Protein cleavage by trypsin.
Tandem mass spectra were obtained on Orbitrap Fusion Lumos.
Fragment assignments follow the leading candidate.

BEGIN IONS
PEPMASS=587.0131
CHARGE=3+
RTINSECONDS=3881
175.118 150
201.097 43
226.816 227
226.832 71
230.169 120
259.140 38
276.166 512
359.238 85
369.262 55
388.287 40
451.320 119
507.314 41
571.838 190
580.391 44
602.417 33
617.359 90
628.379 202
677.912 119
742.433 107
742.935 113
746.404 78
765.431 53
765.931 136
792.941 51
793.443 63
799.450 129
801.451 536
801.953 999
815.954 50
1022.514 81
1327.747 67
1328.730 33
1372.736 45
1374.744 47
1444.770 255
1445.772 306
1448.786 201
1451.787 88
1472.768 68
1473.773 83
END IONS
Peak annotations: 175.118 [y1+ +R], 276.166 [y2+ +T], 617.359 [y5+ +LVQ[+0.9840]], 746.404 [y6+ +E], 1022.514 [y8+ +FE], 369.262 [b1++ +[+304.2071]-K[+304.2071]], 507.314 [b3++ +FE], 571.838 [b4++ +E], 628.379 [b5++ +L], 677.912 [b6++ +V], 742.433 [b7++ +Q[+0.9840]], 259.140 [y2-NH3+], 742.935 [b7++ isotope]
Peptide: [+304.2071]-K[+304.2071]FEELVQ[+0.9840]TR (near certain)
Modified residues: a TMTpro tag on the N-terminus, a TMTpro tag on K1 and deamidation on Q7
Molecular formula: C67[13C]14H133N15[15N]4O23
Calculated monoisotopic mass: 1758.0173 Da
Error: +0.1 ppm
Explained intensity: 31%
Order taken from the database: F2-E3